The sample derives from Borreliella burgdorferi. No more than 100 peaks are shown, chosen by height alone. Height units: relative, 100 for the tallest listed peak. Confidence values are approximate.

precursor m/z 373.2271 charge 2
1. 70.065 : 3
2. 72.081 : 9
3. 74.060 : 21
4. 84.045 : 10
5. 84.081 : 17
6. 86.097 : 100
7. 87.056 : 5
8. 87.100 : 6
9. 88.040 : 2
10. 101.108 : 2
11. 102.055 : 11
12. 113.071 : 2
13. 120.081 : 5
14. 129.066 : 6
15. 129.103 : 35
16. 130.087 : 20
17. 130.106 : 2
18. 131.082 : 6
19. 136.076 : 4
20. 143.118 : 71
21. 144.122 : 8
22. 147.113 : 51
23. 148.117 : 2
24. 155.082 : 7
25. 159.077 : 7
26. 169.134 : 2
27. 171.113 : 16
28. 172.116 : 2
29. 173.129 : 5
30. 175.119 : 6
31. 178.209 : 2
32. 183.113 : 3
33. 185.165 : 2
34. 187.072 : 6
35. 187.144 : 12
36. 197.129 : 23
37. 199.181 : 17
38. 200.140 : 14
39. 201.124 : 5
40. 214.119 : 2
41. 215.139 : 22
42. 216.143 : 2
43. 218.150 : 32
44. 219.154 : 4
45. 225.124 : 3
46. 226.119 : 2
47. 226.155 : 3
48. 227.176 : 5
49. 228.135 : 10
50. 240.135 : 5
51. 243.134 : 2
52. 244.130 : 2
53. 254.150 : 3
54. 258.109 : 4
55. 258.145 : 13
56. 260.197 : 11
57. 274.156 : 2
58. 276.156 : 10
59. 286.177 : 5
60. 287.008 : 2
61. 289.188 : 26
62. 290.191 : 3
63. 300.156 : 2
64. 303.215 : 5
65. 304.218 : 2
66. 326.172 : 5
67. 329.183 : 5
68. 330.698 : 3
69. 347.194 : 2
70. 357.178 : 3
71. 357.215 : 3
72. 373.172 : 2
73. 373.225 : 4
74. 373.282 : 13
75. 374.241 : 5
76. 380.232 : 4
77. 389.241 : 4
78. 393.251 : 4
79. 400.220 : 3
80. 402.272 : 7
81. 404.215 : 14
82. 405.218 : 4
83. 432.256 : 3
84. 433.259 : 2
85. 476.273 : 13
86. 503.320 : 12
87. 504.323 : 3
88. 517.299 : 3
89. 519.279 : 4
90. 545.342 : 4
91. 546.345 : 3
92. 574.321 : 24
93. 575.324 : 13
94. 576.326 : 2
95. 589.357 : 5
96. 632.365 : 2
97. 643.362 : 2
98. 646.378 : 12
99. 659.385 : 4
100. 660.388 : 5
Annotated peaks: 72.081 = immonium V, 84.081 = immonium K-NH3, 86.097 = immonium L/I, 87.100 = immonium L/I 13C, 101.108 = immonium K, 129.103 = y1-H2O, 130.087 = y1-NH3, 130.106 = y1-H2O 13C, 143.118 = a2, 144.122 = a2 13C, 147.113 = y1, 148.117 = y1 13C, 171.113 = b2, 172.116 = b2 13C, 258.145 = a3, 260.197 = y2, 373.225 = precursor++, 646.378 = y6
Plausible peptides:
  VAN(+0.98)SLLK (0.99)
Mods: deamidation on N3
Precursor mass error: +2.0 ppm
Explained intensity: 42%
Neutral mass: 744.440 Da